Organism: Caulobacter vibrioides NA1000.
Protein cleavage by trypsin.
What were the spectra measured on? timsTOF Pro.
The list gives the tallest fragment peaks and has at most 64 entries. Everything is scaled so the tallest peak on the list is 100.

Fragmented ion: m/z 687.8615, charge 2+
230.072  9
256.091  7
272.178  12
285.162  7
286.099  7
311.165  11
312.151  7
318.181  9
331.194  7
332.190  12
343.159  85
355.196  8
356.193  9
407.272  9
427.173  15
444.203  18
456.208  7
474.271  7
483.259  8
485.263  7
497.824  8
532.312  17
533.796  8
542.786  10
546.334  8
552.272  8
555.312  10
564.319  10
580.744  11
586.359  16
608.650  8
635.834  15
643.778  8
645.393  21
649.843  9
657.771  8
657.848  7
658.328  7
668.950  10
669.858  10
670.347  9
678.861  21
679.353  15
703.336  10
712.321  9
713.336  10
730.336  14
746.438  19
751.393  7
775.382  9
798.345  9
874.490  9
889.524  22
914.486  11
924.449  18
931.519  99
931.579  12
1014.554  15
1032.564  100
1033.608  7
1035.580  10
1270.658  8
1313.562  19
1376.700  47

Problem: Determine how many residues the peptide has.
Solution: Number of residues: 14.

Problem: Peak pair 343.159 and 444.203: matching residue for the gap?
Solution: With a residue mass of 101.048, threonine (T) matches the gap of 101.044.

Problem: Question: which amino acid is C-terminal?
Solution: Lysine, symbol K.

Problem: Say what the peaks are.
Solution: 1032.564 [y11], 931.519 [y10], 343.159 [b3], 645.393 [y7], 678.861 [parent-H2O^2+], 746.438 [y8], 444.203 [b4], 532.312 [y6], 1014.554 [y11-H2O], 679.353 [parent-NH3^2+], 730.336 [b7], 332.190 [y4], 914.486 [y10-NH3], 564.319 [y12-H2O^2+], 712.321 [b7-H2O], 874.490 [y9]

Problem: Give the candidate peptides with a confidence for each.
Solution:
1) NDLTGQTLSLGGAK | near certain

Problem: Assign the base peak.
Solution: The peak at m/z 1032.564 belongs to y11, i.e. the last 11 residues (TGQTLSLGGAK), charge 1+.

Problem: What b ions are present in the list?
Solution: b3, b4 and b7.

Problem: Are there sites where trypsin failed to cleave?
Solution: None present.